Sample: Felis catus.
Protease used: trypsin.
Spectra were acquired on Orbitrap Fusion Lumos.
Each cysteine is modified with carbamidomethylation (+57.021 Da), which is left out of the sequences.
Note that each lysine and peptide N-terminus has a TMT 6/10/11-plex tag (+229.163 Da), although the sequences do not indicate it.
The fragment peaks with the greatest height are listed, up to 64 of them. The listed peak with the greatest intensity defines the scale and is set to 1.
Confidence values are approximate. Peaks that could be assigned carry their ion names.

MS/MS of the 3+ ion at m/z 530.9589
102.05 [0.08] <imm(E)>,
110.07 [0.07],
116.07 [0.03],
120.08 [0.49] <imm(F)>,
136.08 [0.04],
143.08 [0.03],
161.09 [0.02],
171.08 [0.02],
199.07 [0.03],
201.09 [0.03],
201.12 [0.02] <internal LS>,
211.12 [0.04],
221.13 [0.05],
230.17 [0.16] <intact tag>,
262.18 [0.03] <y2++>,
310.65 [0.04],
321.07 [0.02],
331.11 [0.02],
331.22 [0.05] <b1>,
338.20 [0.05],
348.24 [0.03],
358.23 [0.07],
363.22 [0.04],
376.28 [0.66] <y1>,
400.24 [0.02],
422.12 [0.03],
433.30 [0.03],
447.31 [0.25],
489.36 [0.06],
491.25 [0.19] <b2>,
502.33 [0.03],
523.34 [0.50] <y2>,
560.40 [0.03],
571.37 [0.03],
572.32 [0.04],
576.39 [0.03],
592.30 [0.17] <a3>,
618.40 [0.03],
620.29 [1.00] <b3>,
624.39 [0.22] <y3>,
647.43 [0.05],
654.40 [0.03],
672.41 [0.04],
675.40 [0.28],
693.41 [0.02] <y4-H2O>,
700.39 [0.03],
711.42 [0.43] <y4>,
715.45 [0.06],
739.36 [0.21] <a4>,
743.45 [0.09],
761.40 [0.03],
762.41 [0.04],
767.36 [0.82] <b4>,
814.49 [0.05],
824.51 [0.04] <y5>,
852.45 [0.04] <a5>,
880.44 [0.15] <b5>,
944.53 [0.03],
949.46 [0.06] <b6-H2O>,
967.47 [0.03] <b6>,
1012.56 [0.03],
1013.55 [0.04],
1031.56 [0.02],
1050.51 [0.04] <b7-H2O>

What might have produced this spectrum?
* TCEFLSTFK [very strong]
Likely also present: VLETAAESLAK (3+), giving y2 447.31, y3 560.40, b3 571.37, y4 647.43, b4 672.41, b5 743.45, b6 814.49